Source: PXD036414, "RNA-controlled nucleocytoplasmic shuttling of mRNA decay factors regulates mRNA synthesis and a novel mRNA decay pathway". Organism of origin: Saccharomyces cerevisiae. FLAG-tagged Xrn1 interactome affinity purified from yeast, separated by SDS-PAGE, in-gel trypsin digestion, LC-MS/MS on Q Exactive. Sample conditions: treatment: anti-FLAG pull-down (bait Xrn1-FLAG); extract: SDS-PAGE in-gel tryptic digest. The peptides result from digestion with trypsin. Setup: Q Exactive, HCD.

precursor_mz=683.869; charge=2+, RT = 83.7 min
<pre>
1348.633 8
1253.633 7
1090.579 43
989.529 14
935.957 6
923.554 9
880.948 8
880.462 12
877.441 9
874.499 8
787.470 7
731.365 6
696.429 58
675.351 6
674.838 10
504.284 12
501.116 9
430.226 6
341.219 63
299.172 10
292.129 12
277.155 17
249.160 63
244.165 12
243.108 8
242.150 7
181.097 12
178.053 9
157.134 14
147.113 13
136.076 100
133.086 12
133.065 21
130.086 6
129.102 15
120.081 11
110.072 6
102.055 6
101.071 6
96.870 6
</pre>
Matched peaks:
- 129.102: y1-H2O
- 130.086: y1-NH3
- 136.076: Y immonium
- 147.113: y1
- 244.165: y2
- 249.160: a2
- 277.155: b2
- 341.219: y3
- 504.284: y4
- 675.351: precursor-NH3(2+)
- 787.470: y7
- 874.499: y8
- 989.529: y9
- 1090.579: y10
- 1253.633: y11
Proposed peptide: LYTDSGLIYPPK
Probability: 0.99
Not ruled out: none close
Theoretical neutral mass: 1365.7180 Da | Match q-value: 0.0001 | Protein: Pescadillo homolog (NOP7, P53261) | Position in protein: 236-247 | Organism: Saccharomyces cerevisiae | Neutral mass: 1365.723 Da | Residues whose order the peaks leave open: G6-I8